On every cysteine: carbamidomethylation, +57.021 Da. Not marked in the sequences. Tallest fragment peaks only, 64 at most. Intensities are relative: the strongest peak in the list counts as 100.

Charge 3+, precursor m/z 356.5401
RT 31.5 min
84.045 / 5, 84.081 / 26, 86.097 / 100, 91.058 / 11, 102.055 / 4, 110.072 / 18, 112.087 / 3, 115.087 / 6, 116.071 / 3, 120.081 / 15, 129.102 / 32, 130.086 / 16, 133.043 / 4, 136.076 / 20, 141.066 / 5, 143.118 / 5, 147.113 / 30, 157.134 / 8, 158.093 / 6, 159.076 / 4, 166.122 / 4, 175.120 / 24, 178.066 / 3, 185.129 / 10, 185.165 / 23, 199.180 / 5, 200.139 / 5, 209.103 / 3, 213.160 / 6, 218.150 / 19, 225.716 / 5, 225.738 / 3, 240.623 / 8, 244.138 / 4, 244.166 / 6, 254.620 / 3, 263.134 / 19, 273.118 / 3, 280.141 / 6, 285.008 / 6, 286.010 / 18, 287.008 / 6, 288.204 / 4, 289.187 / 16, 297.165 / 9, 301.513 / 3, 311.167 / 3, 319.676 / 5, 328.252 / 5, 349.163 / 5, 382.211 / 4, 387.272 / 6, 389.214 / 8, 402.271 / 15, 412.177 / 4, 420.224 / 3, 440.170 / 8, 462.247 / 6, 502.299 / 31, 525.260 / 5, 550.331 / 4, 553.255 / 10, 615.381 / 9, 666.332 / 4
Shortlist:
#1 AAHCLLLAAK 99%
Mods: only the fixed ones; Elemental formula: C47H82N14O12S; Calculated mass: 1066.5957 Da; Stretches of unproven order: A1-H3
Peak labels:
84.045 / 5 = ?, 84.081 / 26 = K-NH3 immonium, 86.097 / 100 = L/I immonium, 91.058 / 11 = ?, 102.055 / 4 = ?, 110.072 / 18 = H immonium, 112.087 / 3 = ?, 115.087 / 6 = a2, 116.071 / 3 = ?, 120.081 / 15 = ?, 129.102 / 32 = y1-H2O, 130.086 / 16 = y1-NH3, 133.043 / 4 = C(cam) immonium, 136.076 / 20 = ?, 141.066 / 5 = ?, 143.118 / 5 = ?, 147.113 / 30 = y1, 157.134 / 8 = ?, 158.093 / 6 = ?, 159.076 / 4 = ?, 166.122 / 4 = ?, 175.120 / 24 = ?, 178.066 / 3 = ?, 185.129 / 10 = ?, 185.165 / 23 = ?, 199.180 / 5 = ?, 200.139 / 5 = y2-H2O, 209.103 / 3 = ?, 213.160 / 6 = ?, 218.150 / 19 = y2, 225.716 / 5 = ?, 225.738 / 3 = ?, 240.623 / 8 = ?, 244.138 / 4 = ?, 244.166 / 6 = ?, 254.620 / 3 = ?, 263.134 / 19 = ?, 273.118 / 3 = ?, 280.141 / 6 = b3, 285.008 / 6 = ?, 286.010 / 18 = ?, 287.008 / 6 = ?, 288.204 / 4 = ?, 289.187 / 16 = y3, 297.165 / 9 = ?, 301.513 / 3 = ?, 311.167 / 3 = ?, 319.676 / 5 = ?, 328.252 / 5 = ?, 349.163 / 5 = ?, 382.211 / 4 = ?, 387.272 / 6 = ?, 389.214 / 8 = ?, 402.271 / 15 = y4, 412.177 / 4 = a4, 420.224 / 3 = ?, 440.170 / 8 = b4, 462.247 / 6 = ?, 502.299 / 31 = ?, 525.260 / 5 = a5, 550.331 / 4 = ?, 553.255 / 10 = b5, 615.381 / 9 = ?, 666.332 / 4 = ?

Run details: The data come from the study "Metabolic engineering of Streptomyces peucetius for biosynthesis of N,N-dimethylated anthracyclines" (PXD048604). Material from Streptomyces peucetius subsp. caesius was analysed. Cleaved with trypsin. How were the spectra acquired? On Q Exactive HF, using HCD.